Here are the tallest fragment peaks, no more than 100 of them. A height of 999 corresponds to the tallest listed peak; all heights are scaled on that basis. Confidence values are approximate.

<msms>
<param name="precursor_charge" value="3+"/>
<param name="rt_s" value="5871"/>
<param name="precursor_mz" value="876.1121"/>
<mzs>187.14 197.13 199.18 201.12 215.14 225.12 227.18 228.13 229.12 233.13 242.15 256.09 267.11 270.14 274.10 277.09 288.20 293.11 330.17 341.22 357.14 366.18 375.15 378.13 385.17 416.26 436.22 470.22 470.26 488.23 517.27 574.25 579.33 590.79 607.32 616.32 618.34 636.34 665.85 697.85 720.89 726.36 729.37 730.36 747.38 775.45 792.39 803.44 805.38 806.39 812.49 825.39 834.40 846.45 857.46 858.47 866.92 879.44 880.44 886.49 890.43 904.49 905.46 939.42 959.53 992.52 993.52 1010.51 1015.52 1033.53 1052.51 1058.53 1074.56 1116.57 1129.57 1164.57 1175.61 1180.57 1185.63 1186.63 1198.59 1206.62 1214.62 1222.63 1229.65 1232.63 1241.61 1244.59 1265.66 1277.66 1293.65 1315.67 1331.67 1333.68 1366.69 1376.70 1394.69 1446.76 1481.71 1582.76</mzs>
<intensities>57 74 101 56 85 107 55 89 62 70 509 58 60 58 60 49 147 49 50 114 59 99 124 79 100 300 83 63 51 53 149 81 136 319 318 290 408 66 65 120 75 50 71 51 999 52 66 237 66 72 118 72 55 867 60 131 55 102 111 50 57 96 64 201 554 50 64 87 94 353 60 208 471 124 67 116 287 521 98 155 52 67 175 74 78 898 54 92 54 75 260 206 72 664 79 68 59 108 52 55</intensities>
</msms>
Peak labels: y2 +LR = 288.20 | y3 +Q = 416.26 | y4 +W(ox) = 618.34 | y5 +E = 747.38 | y6 +V = 846.45 | y7 +L = 959.53 | y8 +D = 1074.56 | y9 +T = 1175.61 | y10 +G = 1232.63 | y11 +T = 1333.68 | y12 +I = 1446.76 | y17^2 = 1010.51 | b2 +LQ = 242.15 | b3 +V = 341.22 | b4 +E = 470.26 | b5 +H = 607.32 | b7 +PV = 803.44 | b8 +T = 904.49 | b9 +E = 1033.53 | b9^2 = 517.27 | b10 +M(ox) = 1180.57 | b10^2 = 590.79 | b11 +I = 1293.65 | b12 +T = 1394.69 | b12^2 = 697.85 | b13^2 +G = 726.36 | b15^2 +TD = 834.40 | y5-H2O = 729.37 | y5-NH3 = 730.36 | y10-H2O = 1214.62 | y11-H2O = 1315.67 | b2-NH3 = 225.12 | b8-H2O = 886.49 | b9-H2O = 1015.52 | b10-CH4SO = 1116.57 | b11-CH4SO = 1229.65 | b12-H2O = 1376.70 | b15-H2O^2 = 825.39 | a5 = 579.33 | a7 = 775.45 | a11 = 1265.66 | int. IT-CO = 187.14 | int. PV = 197.13 | int. VT = 201.12 | int. IT = 215.14 | int. QV = 228.13 | int. VE = 229.12 | int. GTD-H2O = 256.09 | int. EH = 267.11 | int. GTD = 274.10 | int. EM(ox) = 277.09 | int. VTE = 330.17 | int. VEH = 366.18 | int. TGTD = 375.15 | int. TEM(ox) = 378.13 | int. PVTEM(ox) = 574.25
Sequence: LQVEHPVTEM(ox)ITGTDLVEW(ox)QLR
Conf.: fairly confident, 90%
PTMs: oxidation on M10 and oxidation on W19; Calculated monoisotopic mass: 2625.3109 Da; Precursor error: +1.4 ppm; Intensity explained: 75%; From protein: Methylcrotonoyl-CoA carboxylase subunit alpha, mitochondrial (MCCC1, Q96RQ3); Neutral mass: 2625.314 Da; Residues the ladder does not order: L1-Q2, P6-V7, L21-R22

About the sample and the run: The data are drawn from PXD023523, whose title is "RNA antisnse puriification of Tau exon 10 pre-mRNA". The sample derives from Homo sapiens. Experimental condition: strain: SH-SY5Y; material: cells; genotype: stably expressing Tau minigene; treatment: GAPDH mRNA probe pull-down (control); extract: RNA antisense purification after UV crosslinking. Proteolysis was carried out with trypsin. Fragmentation: HCD; instrument: Q Exactive HF.